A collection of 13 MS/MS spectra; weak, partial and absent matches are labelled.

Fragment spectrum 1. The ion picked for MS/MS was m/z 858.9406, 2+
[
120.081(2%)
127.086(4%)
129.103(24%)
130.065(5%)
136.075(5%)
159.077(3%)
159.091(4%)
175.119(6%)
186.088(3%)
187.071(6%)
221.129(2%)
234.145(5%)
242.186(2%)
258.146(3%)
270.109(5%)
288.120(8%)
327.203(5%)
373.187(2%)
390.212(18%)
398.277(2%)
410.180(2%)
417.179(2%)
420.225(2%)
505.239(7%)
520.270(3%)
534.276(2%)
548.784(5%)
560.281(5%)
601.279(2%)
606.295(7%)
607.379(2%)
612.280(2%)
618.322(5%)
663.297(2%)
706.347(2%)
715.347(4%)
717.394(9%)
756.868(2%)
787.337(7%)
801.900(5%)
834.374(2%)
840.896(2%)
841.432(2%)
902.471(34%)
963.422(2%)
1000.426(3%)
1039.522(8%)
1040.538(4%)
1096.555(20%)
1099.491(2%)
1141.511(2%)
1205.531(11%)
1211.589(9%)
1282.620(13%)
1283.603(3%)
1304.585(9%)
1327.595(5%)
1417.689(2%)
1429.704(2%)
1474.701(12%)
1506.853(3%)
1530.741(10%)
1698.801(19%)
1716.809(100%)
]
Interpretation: LKGLVNQEGNENWSK picked at isotope +1 - 0.90
Peaks accounted for:
129.103 → y1-H2O
1474.701 → y13
1205.531 → y10
1304.585 → y11
234.145 → y2
801.900 → y14 2+
159.091 → immonium W
834.374 → y7
534.276 → y4
963.422 → y8
1417.689 → y12
242.186 → b2
420.225 → y3

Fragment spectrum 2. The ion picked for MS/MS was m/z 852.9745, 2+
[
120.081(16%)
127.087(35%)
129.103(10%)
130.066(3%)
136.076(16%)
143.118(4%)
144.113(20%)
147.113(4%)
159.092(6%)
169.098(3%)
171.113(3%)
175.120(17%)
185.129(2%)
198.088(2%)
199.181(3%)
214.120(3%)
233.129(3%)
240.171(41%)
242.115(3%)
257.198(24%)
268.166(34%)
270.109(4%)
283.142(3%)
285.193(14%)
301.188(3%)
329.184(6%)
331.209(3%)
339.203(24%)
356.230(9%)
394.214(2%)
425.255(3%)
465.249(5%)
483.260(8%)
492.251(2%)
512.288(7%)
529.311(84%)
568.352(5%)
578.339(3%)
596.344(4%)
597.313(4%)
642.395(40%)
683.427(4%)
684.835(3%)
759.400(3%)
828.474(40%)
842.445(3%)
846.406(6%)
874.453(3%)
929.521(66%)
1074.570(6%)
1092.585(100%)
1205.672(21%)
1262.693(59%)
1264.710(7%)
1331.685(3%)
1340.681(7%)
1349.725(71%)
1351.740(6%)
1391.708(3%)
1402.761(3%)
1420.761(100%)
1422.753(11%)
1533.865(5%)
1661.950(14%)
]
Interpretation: K[Carbamyl]LASGLYTWLPTGVR - 0.90
Peaks accounted for:
1092.585 → y9
1420.761 → y13
529.311 → y5
1349.725 → y12
929.521 → y8
1262.693 → y11
828.474 → y7
642.395 → y6
268.166 → b2-NH3
257.198 → a2
339.203 → b3-NH3
1205.672 → y10
144.113 → a1
175.120 → y1
136.076 → immonium Y
285.193 → b2
356.230 → b3
483.260 → b5-NH3
512.288 → y5-NH3
159.092 → immonium W
1074.570 → y9-H2O
329.184 → int. LASG
596.344 → b6-NH3
143.118 → int. GL-CO
331.209 → y3
1402.761 → y13-H2O
425.255 → b4-H2O
171.113 → int. GL
759.400 → b7-NH3
185.129 → int. LA

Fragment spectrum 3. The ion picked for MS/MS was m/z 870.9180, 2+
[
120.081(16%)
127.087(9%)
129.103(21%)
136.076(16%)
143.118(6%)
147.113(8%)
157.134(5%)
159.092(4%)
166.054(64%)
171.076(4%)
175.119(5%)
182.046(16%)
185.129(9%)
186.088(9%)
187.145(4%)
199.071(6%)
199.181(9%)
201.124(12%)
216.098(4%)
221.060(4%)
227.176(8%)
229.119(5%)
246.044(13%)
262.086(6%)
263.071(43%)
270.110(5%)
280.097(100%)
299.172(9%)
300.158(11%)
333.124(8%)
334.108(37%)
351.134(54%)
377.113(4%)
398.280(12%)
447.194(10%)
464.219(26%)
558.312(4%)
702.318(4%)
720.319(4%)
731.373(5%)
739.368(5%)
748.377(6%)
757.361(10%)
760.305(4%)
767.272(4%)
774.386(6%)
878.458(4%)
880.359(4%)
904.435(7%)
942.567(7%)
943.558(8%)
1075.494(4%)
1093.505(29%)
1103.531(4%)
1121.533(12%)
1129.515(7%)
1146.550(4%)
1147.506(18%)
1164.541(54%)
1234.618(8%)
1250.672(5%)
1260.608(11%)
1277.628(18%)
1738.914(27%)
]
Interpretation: LLK[Carbamyl]C[Carbamidomethyl]SEFGDAIIANM[Oxidation] - 0.90
Peaks accounted for:
280.097 → y2
166.054 → y1
1164.541 → b10
351.134 → y3
263.071 → y2-NH3
334.108 → y3-NH3
1093.505 → b9
464.219 → y4
1147.506 → b10-NH3
1277.628 → b11
120.081 → immonium F
398.280 → b3
300.158 → int. DAI
1260.608 → b11-NH3
447.194 → y4-NH3
757.361 → b6-NH3
186.088 → int. AN
299.172 → int. IAN
199.181 → a2
185.129 → int. AI
227.176 → b2
333.124 → y3-H2O
904.435 → b7-NH3
262.086 → y2-H2O
774.386 → b6
157.134 → int. AI-CO
731.373 → b13 2+
377.113 → int. C[Carbamidomethyl]SE
1075.494 → b9-H2O
216.098 → y2-CH4SO
558.312 → b4

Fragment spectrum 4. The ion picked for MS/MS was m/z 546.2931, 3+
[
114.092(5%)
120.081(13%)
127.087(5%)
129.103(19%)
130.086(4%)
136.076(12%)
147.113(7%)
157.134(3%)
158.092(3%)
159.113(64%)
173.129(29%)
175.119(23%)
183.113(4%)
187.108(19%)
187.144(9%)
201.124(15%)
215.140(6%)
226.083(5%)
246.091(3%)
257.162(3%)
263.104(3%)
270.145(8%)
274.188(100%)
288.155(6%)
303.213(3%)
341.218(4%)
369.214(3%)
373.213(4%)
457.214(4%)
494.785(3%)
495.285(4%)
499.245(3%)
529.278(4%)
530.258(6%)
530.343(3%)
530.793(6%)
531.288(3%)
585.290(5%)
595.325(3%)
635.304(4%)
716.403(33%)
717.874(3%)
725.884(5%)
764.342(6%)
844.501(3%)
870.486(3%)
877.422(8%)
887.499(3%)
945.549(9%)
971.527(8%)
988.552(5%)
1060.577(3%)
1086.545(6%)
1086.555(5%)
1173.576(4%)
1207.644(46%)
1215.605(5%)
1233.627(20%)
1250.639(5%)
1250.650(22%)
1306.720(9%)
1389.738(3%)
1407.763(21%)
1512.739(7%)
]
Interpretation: SVTVFDTK[Carbamyl]GEQVKR - 0.85; something unlisted - 0.15
Peaks accounted for:
159.113 → a2
716.403 → y6
175.119 → y1
1250.650 → y10
1233.627 → y10-NH3
187.108 → b2
120.081 → immonium F
270.145 → b3-H2O
971.527 → y8-NH3
288.155 → b3
988.552 → y8
1086.555 → y9-NH3
725.884 → y12 2+
494.785 → y8 2+
887.499 → y7
870.486 → y7-NH3
530.343 → y4
303.213 → y2
369.214 → b4-H2O
158.092 → y1-NH3
257.162 → y4-NH3 2+

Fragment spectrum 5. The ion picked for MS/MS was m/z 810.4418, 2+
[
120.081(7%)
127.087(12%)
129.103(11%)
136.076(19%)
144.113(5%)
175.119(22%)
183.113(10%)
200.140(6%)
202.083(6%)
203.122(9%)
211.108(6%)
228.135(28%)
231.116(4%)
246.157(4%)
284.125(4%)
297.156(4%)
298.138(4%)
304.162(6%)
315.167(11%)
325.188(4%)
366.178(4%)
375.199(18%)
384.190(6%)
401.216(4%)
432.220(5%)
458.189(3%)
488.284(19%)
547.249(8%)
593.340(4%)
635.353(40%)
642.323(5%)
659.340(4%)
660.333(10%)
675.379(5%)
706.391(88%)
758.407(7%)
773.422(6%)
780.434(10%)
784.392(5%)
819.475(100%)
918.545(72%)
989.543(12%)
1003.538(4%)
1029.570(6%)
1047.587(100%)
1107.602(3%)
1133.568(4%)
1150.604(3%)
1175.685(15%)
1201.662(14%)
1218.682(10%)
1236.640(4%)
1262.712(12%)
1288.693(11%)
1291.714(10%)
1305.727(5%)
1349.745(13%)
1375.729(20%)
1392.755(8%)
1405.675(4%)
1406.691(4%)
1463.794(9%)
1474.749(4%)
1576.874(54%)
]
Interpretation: LNSSK[Carbamyl]EVIAFLAER - 0.90
Peaks accounted for:
819.475 → y7
1047.587 → y9
706.391 → y6
918.545 → y8
635.353 → y5
228.135 → b2
175.119 → y1
1375.729 → y12-NH3
488.284 → y4
375.199 → y3
1201.662 → y10-NH3
315.167 → b3
1288.693 → y11-NH3
1218.682 → y10
1392.755 → y12
120.081 → immonium F
384.190 → b4-H2O
211.108 → b2-NH3
304.162 → y2
202.083 → int. NS
1029.570 → y9-H2O
200.140 → a2
784.392 → b7-NH3
1305.727 → y11
297.156 → b3-H2O
298.138 → b3-NH3

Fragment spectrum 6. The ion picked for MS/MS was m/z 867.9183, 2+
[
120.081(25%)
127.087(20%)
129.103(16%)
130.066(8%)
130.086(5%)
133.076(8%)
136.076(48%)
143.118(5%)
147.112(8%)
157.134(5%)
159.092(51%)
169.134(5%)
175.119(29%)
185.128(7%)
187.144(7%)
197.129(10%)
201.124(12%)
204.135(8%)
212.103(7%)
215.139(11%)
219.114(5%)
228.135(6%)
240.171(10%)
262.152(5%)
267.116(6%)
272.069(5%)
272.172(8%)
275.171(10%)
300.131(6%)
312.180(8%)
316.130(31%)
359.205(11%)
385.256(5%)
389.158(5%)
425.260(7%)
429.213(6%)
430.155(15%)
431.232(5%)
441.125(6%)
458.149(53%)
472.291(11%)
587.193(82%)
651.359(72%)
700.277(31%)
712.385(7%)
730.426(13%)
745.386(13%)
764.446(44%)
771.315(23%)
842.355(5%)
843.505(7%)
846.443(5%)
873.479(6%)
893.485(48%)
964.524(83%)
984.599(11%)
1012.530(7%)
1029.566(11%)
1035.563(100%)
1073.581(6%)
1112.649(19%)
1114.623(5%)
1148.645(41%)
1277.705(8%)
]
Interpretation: C[Carbamidomethyl]Q[Ammonia-loss]WELAAELPEIHR - 0.75; something unlisted - 0.25
Peaks accounted for:
1035.563 → y9
964.524 → y8
587.193 → b4
651.359 → y5
458.149 → b3
159.092 → immonium W
893.485 → y7
764.446 → y6
1148.645 → y10
316.130 → int. WE
700.277 → b5
175.119 → y1
771.315 → b6
430.155 → a3
312.180 → y2
185.128 → int. LA
425.260 → y3
429.213 → int. WEL
441.125 → b3-NH3
157.134 → int. LA-CO
842.355 → b7
272.069 → b2

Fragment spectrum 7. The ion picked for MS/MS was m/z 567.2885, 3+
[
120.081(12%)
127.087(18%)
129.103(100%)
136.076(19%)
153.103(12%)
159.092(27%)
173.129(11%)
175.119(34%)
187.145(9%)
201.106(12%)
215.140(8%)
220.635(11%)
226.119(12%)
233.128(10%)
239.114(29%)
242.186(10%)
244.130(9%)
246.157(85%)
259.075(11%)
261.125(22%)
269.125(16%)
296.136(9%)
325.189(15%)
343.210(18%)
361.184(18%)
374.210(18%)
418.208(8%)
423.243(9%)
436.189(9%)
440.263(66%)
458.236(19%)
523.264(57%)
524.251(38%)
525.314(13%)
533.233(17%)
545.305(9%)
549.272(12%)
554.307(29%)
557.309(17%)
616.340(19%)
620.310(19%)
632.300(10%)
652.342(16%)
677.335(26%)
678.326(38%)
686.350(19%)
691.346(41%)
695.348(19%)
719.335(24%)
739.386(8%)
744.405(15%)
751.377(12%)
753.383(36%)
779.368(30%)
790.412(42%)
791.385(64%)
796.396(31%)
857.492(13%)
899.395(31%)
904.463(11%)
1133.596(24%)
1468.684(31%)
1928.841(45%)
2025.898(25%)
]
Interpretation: THGLNPGNLTK[Carbamyl]YDAR - 0.90
Peaks accounted for:
246.157 → y2
791.385 → b8
523.264 → b5
678.326 → y5-NH3
524.251 → y4
175.119 → y1
796.396 → y6
779.368 → y6-NH3
239.114 → b2
677.335 → b7
695.348 → y5
136.076 → immonium Y
620.310 → b6
361.184 → y3
269.125 → int. NPG
325.189 → int. LNP
904.463 → b9
296.136 → b3

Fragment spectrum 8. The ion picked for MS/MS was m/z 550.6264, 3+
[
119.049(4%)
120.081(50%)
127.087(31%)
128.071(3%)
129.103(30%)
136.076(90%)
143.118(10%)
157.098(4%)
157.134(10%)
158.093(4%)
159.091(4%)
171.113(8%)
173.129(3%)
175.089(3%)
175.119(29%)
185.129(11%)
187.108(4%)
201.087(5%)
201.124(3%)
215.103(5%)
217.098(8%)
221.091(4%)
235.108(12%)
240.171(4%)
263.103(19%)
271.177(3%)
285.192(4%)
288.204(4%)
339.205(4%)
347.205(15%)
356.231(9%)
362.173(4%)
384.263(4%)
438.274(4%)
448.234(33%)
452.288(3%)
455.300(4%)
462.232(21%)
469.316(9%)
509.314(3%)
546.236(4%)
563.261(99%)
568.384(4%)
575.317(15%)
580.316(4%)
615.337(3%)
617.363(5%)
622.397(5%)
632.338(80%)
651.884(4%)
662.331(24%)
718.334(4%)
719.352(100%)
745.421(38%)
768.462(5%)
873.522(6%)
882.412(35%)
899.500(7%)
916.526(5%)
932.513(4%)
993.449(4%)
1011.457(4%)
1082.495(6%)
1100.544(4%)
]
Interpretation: IALK[Carbamyl]VAEYGVDC[Carbamidomethyl]LR - 0.90
Peaks accounted for:
719.352 → y6
563.261 → y4
136.076 → immonium Y
882.412 → y7
448.234 → y3
129.103 → int. GV-CO
175.119 → y1
662.331 → y5
185.129 → b2
143.118 → int. VA-CO
157.134 → a2
469.316 → b4
356.231 → int. ALK[Carbamyl]
171.113 → int. VA
1082.495 → y9
768.462 → b7
622.397 → b6-NH3
201.087 → int. AE
215.103 → int. VD
1011.457 → y8
288.204 → y2
546.236 → y4-NH3
455.300 → int. ALK[Carbamyl]V
568.384 → b5
285.192 → int. LK[Carbamyl]
384.263 → int. LK[Carbamyl]V
158.093 → y1-NH3
187.108 → int. VD-CO
221.091 → int. YG
993.449 → y8-H2O
157.098 → int. GV
271.177 → y2-NH3
452.288 → b4-NH3

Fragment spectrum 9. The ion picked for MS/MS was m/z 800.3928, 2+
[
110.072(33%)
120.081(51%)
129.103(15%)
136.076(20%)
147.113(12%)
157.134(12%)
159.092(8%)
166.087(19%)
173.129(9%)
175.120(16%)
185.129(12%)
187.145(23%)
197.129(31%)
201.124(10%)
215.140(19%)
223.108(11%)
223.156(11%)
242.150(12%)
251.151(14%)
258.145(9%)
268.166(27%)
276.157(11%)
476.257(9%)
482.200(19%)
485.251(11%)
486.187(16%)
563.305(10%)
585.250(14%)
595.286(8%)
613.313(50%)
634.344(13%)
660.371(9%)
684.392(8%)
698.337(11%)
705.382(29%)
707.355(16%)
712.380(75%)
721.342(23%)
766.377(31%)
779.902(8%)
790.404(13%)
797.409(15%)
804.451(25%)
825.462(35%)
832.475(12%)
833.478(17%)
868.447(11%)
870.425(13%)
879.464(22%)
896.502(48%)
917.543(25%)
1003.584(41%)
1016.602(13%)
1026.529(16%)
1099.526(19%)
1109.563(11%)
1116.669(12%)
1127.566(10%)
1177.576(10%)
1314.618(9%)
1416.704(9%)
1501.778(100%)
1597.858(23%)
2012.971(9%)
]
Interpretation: LTASQTQYHFLSGF - 0.99
Peaks accounted for:
120.081 → immonium F
110.072 → immonium H
197.129 → b2-H2O
268.166 → b3-H2O
187.145 → a2
136.076 → immonium Y
215.140 → b2
166.087 → y1
1099.526 → y9
707.355 → y6
870.425 → y7
485.251 → int. HFLS
223.108 → y2
1177.576 → b10
258.145 → int. LSG
1416.704 → b13-H2O
1314.618 → y11

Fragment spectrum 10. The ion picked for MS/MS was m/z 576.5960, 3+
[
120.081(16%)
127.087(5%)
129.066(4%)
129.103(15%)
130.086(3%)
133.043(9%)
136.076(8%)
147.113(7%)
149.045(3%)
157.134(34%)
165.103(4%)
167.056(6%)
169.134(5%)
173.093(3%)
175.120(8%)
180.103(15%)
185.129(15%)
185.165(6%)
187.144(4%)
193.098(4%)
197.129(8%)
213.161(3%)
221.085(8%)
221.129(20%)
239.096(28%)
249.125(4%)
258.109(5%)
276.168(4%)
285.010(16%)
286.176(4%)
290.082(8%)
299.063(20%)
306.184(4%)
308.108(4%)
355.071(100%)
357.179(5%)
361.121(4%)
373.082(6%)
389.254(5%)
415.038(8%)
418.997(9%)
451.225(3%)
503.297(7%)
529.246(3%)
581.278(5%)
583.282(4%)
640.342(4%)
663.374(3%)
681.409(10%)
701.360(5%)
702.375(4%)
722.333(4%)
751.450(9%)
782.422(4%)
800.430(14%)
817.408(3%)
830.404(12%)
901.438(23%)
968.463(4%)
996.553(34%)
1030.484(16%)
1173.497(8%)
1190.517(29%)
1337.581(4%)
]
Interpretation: ALTFC[Carbamidomethyl]EAEM[Carbamidomethyl]DNLTR - 0.20; ALTFC[Carbamidomethyl]EAEMD[Carbamidomethyl]NLTR - 0.10; ALTFC[Carbamidomethyl]EAE[Carbamidomethyl]MDNLTR - 0.05; something unlisted - 0.65
Peaks accounted for, assuming the first:
157.134 → a2
120.081 → immonium F
185.129 → b2
133.043 → immonium C(cam)
175.120 → y1
503.297 → y4
389.254 → y3
276.168 → y2
286.176 → b3

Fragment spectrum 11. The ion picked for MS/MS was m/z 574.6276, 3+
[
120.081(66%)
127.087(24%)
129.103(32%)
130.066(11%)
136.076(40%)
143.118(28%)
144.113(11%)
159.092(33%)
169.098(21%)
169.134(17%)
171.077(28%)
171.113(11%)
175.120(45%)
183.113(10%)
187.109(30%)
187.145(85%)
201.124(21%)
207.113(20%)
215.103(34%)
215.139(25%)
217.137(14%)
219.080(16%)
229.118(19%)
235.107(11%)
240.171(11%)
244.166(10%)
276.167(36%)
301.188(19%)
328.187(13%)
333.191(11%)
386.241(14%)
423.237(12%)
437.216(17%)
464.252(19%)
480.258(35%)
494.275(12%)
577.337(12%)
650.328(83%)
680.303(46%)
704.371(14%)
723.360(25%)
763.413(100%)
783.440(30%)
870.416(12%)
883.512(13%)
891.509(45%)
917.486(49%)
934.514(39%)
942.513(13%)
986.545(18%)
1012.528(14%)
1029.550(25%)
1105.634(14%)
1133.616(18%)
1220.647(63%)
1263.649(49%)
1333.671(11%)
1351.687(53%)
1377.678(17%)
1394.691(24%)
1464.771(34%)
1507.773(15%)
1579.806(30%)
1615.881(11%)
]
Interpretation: VDLMSFSGHK[Carbamyl]IYGPK - 0.90
Peaks accounted for:
120.081 → immonium F
1263.649 → y11
136.076 → immonium Y
215.103 → b2
129.103 → y1-H2O
187.109 → a2
1029.550 → y9
1394.691 → y12
301.188 → y3
464.252 → y4
1507.773 → y13
1012.528 → y9-NH3
328.187 → b3
942.513 → y8
577.337 → y5
244.166 → y2

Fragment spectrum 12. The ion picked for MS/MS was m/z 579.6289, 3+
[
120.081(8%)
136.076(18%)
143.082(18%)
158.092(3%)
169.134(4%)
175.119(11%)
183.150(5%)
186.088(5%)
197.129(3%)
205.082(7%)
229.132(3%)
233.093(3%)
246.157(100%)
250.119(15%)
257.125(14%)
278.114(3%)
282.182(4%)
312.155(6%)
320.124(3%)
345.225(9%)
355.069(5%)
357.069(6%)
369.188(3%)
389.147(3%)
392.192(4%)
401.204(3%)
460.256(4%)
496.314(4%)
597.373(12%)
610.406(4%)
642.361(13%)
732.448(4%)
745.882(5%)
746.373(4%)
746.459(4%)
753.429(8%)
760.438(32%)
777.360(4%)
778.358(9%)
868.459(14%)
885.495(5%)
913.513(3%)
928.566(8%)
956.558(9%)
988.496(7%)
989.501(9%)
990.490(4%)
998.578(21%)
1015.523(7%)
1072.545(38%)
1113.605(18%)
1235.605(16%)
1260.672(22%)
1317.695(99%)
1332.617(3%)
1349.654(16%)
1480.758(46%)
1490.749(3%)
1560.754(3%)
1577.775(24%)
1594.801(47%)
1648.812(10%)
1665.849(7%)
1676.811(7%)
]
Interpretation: AANYGFDISRPAIDAR - 0.99
Peaks accounted for:
246.157 → y2
1317.695 → y12
1594.801 → y14
1480.758 → y13
1577.775 → y14-NH3
1260.672 → y11
998.578 → y9
143.082 → b2
136.076 → immonium Y
1113.605 → y10
250.119 → int. NY-CO
257.125 → b3
868.459 → y8-NH3
642.361 → y6
175.119 → y1
1648.812 → y15-NH3
120.081 → immonium F
1665.849 → y15
885.495 → y8
186.088 → int. AN
746.373 → b14 2+
282.182 → int. PAI
278.114 → int. NY
320.124 → int. GFD
229.132 → a3
158.092 → y1-NH3

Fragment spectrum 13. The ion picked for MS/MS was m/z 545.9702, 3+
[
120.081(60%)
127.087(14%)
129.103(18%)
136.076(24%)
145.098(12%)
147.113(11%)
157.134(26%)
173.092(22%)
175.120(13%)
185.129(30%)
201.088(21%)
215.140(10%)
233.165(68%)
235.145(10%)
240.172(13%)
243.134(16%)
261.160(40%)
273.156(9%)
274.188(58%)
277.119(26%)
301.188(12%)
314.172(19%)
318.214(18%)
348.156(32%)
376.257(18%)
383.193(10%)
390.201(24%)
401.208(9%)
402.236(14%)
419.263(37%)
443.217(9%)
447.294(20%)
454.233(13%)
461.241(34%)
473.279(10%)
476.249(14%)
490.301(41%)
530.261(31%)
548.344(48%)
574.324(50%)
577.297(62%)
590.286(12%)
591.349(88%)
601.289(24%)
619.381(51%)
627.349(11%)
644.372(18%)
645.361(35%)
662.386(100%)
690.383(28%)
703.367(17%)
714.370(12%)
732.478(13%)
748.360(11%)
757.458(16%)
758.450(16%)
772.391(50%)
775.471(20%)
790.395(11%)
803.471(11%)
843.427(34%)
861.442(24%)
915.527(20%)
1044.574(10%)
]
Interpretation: IFEALESALATATK[Carbamyl]K - 0.90
Peaks accounted for:
662.386 → y6
591.349 → y5
233.165 → a2
120.081 → immonium F
772.391 → b7-H2O
574.324 → b5
490.301 → y4
261.160 → b2
419.263 → y3
645.361 → y6-NH3
843.427 → b8-H2O
461.241 → b4
348.156 → int. FEA
185.129 → int. AL
157.134 → int. AL-CO
277.119 → int. FE
861.442 → b8
390.201 → b3
173.092 → int. AT
201.088 → int. EA
915.527 → y9-H2O
775.471 → y7
314.172 → int. EAL
644.372 → y6-H2O
129.103 → y1-H2O
318.214 → y2
703.367 → b6
757.458 → y7-H2O
243.134 → int. LE
758.450 → y7-NH3
402.236 → y3-NH3
301.188 → y2-NH3
145.098 → int. AT-CO
147.113 → y1
790.395 → b7
473.279 → y4-NH3
215.140 → int. LE-CO
1044.574 → y10-H2O
443.217 → int. EALE
273.156 → int. TK[Carbamyl]

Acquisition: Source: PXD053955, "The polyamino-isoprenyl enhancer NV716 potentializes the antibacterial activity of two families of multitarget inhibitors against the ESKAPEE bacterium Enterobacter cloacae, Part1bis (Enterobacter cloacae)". This sample is of Enterobacter cloacae origin. Proteins were subjected to digestion with trypsin. Acquisition instrument: Q Exactive Plus. Processing: isotope clusters collapsed and converted to charge 1; other peaks left as measured.